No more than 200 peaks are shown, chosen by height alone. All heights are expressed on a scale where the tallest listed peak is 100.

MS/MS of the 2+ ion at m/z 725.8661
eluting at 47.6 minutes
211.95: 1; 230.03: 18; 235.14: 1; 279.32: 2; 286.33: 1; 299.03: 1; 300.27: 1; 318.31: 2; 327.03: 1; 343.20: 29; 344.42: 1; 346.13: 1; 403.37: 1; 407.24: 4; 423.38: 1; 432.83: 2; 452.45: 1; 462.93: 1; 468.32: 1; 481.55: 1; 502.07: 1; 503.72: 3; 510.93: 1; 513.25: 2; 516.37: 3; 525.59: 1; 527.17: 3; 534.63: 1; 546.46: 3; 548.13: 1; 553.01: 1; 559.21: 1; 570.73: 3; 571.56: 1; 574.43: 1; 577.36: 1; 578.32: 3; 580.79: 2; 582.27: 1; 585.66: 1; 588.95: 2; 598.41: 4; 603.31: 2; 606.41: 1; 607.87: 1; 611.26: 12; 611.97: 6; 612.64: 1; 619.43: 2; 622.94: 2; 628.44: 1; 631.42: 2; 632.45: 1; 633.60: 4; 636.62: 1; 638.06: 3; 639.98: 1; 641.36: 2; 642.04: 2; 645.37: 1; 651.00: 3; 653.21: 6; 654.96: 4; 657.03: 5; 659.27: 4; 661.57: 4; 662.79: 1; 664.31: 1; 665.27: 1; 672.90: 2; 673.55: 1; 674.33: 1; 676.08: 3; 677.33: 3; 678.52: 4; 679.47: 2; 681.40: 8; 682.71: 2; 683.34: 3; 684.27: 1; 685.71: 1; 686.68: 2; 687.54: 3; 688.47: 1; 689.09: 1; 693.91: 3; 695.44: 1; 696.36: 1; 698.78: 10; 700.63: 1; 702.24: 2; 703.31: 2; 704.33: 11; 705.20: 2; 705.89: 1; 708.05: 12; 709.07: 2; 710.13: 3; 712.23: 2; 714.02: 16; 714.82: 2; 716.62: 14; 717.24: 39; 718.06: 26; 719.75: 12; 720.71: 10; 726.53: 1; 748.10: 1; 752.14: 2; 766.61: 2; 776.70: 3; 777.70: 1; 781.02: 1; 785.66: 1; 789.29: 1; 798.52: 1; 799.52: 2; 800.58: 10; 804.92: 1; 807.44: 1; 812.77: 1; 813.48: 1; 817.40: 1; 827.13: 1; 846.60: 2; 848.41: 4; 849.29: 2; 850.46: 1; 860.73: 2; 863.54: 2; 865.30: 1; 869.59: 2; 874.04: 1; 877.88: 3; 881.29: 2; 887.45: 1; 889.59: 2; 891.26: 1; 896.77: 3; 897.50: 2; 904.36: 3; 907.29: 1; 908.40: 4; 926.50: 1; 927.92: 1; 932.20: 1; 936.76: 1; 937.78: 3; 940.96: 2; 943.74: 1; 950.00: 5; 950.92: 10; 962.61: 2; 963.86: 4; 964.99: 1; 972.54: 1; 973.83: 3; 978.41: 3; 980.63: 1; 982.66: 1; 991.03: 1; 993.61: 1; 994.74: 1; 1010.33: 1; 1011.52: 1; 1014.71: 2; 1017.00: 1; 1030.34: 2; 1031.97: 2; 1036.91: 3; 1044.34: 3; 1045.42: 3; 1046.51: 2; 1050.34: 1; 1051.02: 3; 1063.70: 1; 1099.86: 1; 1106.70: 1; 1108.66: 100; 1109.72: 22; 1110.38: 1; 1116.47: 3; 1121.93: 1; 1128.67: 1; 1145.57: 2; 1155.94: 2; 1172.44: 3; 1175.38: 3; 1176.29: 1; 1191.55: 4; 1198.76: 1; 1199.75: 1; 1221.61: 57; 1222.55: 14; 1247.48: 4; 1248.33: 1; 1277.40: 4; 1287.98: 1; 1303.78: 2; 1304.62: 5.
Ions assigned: [(407.24, "y3+"), (848.41, "y6+"), (1108.66, "y8+"), (1221.61, "y9+"), (611.26, "y9++"), (230.03, "b2+"), (343.20, "b3+"), (603.31, "b5+"), (1191.55, "b9+"), (1304.62, "b10+"), (717.24, "p-H2O++"), (849.29, "y6+ isotope"), (1109.72, "y8+ isotope"), (1222.55, "y9+ isotope")]
Possible peptides: {"TQLPYDYYFLK": 0.99}
PTMs: none
Calculated monoisotopic mass: 1449.7180 Da
Precursor mass error: -0.3 ppm
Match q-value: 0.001
Precursor neutral mass: 1449.718 Da
Residues whose order the peaks leave open: T1-Q2, P4-Y5, D6-Y8

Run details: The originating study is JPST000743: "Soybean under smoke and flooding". Recorded for this sample: organism: Glycine max. The protease here was trypsin. These spectra were measured on LTQ Orbitrap. Fragment masses are of low resolution, good to about 0.5 m/z.